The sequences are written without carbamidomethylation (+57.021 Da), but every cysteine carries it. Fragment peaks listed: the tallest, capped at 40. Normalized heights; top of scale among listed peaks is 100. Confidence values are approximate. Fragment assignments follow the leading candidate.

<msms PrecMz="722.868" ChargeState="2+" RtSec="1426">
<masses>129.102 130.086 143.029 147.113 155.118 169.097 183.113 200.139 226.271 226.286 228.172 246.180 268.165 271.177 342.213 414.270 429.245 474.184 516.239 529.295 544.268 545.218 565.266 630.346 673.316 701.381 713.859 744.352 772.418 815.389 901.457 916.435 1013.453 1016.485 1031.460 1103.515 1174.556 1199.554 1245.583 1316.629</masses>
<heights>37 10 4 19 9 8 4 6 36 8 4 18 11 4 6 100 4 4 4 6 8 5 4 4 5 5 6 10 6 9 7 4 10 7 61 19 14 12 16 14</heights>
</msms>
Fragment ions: 414.270 y4, 1031.460 b11, 129.102 y1-H2O, 1103.515 y11, 147.113 y1, 246.180 y2, 1245.583 y13, 1316.629 y14, 1174.556 y12, 1199.554 b13, 268.165 internal-PAV, 130.086 y1-NH3, 1013.453 b11-H2O, 744.352 b8, 815.389 b9, 169.097 internal-PA, 544.268 b6, 1016.485 y10, 901.457 y9, 200.139 b2, 342.213 b4, 772.418 y8, 529.295 y5, 713.859 p-H2O++, 701.381 y7, 673.316 b7, 916.435 b10, 429.245 b5, 516.239 b11++, 183.113 b2-NH3, 271.177 b3, 228.172 y2-H2O, 630.346 y6
Peptide matches:
#1 KAAASDEAATDPAVK	0.99
Chemical formula: C60H101N17O24 | Theoretical neutral mass: 1443.7205 Da | Intensity explained: 87% | Cleavages seen: 13 of 14 | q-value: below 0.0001 | Precursor neutral mass: 1443.721 Da | Stretches of unproven order: P12-A13

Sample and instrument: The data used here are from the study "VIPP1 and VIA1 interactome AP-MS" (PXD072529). Species listed for the study: Synechocystis sp. PCC 6803 and Chlamydomonas reinhardtii. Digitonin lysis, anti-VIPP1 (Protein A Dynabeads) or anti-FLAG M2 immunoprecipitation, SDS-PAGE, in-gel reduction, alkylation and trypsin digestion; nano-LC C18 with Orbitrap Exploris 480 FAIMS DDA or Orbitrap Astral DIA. Experimental condition: extract: co-immunoprecipitation eluate, in-gel trypsin digest. Digestion was done with trypsin. Fragmentation by HCD.